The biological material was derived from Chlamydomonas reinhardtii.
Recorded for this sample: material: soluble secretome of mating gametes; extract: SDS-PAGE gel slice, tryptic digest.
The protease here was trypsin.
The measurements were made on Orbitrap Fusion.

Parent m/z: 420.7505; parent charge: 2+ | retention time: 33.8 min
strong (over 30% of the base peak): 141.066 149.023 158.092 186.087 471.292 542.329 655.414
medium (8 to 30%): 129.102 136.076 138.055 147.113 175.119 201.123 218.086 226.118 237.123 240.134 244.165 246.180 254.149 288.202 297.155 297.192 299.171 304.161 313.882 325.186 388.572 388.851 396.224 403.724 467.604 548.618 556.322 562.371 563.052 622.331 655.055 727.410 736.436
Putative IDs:
1. NALAPGAVK, 0.99
PTMs: none
Theoretical neutral mass: 839.4865 Da
Precursor error: -0.1 ppm
Explained intensity: 53%
Species: Chlamydomonas reinhardtii
Observed mass: 839.486 Da
Peaks accounted for: 129.102 (y1-H2O), 147.113 (y1), 158.092 (a2), 186.087 (b2), 226.118 (internal APG), 246.180 (y2), 297.155 (internal APGA), 299.171 (b3), 325.186 (internal PGAV), 471.292 (y5), 542.329 (y6), 655.414 (y7)